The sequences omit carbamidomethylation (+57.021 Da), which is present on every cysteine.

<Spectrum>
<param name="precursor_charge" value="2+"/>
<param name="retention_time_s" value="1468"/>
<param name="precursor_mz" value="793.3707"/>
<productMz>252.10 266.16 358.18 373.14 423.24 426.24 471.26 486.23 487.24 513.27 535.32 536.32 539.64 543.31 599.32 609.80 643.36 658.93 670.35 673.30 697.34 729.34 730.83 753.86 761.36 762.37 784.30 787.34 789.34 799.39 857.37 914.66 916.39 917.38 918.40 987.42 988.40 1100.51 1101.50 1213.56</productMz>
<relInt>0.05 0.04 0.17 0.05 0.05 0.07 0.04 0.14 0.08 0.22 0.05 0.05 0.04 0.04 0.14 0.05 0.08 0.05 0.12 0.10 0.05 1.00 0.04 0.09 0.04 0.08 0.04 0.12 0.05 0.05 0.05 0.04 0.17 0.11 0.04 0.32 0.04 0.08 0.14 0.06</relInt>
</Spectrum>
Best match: GAPM(ox)LLAENCSPGPR
Estimated probability: 0.99
Modifications: oxidation on M4; Calculated mass: 1584.7388 Da; Precursor neutral mass: 1584.727 Da
Marked peaks: 426.24 y4, 513.27 y5 +S, 673.30 y6 +C, 787.34 y7 +N, 916.39 y8 +E, 987.42 y9 +A, 1100.51 y10 +L, 729.34 y13++ +PM(ox)L, 373.14 b4, 486.23 b5 +L, 599.32 b6 +L, 670.35 b7 +A, 799.39 b8 +E, 697.34 y13-CH4SO++, 535.32 b6-CH4SO, 358.18 internal PM(ox)L, 471.26 internal PM(ox)LL

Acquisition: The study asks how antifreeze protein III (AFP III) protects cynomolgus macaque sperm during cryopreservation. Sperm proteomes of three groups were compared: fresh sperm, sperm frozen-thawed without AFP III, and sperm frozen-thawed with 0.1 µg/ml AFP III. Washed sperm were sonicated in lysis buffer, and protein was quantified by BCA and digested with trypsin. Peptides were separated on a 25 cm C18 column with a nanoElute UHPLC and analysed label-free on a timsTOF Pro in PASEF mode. Recorded for this sample: organism: Macaca fascicularis; material: sperm. Enzyme used for proteolysis: trypsin. The data come from timsTOF Pro.